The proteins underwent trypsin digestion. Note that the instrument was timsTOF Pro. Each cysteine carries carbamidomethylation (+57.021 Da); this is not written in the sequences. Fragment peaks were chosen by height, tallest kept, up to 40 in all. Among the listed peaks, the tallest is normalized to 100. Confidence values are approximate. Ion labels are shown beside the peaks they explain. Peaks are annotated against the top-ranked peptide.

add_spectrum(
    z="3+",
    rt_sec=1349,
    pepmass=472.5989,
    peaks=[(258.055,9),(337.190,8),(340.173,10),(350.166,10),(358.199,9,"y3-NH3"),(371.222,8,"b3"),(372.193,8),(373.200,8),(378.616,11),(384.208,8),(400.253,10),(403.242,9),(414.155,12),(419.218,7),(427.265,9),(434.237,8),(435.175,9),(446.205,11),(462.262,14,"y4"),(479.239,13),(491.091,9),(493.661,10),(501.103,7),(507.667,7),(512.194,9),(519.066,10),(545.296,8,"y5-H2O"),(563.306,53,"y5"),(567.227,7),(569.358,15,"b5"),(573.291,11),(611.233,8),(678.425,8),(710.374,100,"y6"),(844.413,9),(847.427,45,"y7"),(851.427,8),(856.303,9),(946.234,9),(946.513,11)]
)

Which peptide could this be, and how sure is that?
  KIEVVHFTSLSR, probability 99%

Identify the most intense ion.
The ion y6 accounts for m/z 710.374: the last 6 residues (FTSLSR), charge 1+.

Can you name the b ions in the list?
b3 and b5.

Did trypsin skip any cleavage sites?
Missed after K1; count 1.

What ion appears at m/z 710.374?
m/z 710.374 corresponds to y6, i.e. the last 6 residues (FTSLSR), charge 1+.